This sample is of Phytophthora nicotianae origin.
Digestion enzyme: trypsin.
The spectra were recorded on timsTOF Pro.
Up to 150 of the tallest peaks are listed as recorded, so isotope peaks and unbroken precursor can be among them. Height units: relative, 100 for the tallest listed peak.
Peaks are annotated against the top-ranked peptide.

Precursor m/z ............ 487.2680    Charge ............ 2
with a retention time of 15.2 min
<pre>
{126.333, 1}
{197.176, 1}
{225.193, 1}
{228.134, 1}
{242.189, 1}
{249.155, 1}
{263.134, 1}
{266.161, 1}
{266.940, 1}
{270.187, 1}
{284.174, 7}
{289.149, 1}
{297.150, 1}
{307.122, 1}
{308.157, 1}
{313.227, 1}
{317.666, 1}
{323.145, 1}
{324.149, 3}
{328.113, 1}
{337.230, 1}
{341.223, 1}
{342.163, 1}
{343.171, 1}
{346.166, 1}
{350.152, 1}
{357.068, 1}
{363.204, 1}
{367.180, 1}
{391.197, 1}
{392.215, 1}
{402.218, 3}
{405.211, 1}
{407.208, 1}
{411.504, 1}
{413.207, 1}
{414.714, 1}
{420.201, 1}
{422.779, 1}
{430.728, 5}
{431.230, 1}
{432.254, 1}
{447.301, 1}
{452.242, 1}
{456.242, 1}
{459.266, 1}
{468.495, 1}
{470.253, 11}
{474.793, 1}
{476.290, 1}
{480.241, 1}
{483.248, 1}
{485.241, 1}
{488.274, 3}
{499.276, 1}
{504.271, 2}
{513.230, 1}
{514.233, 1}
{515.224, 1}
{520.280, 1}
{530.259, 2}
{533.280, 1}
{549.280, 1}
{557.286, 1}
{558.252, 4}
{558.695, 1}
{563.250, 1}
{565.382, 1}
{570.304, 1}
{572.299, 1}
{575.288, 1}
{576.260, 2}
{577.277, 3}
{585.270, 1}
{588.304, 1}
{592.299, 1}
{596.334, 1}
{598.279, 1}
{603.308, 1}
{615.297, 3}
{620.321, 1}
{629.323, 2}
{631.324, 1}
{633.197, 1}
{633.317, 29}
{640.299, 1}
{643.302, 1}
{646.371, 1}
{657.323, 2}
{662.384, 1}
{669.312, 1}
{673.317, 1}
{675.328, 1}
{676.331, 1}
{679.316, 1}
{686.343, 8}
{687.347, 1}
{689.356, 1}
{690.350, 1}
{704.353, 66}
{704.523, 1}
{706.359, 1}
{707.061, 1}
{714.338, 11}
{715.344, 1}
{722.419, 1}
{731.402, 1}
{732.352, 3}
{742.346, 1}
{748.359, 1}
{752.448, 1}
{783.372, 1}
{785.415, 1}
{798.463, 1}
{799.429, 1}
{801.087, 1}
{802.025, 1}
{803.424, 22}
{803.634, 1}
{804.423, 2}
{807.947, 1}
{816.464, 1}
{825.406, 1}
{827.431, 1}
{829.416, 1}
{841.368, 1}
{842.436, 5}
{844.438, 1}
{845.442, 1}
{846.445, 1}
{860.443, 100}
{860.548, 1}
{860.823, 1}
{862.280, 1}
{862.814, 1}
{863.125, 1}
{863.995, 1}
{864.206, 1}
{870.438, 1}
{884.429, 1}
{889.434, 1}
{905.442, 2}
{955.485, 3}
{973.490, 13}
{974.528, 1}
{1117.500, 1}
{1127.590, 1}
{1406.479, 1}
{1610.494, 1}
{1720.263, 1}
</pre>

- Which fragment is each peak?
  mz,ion
228.134,internal GVA
242.189,a3
266.161,y2-18
270.187,b3
284.174,y2
313.227,a4
324.149,internal WH
341.223,b4
350.152,internal YW
391.197,internal GVAY
402.218,y6^2
405.211,b7-18^2
430.728,y7^2
431.230,y7^2 iso1
452.242,y3-18
470.253,y3
558.252,internal AYWH
633.317,y4
704.353,y5
799.429,a7
803.424,y6
804.423,y6 iso1
827.431,b7
860.443,y7

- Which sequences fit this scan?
  IGVAYWHK
Certainty: 99%

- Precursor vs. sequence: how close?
  The m/z should be 487.2663 in theory, so the error is +3.4 ppm.

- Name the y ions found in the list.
  y2, y3, y4, y5, y6 and y7.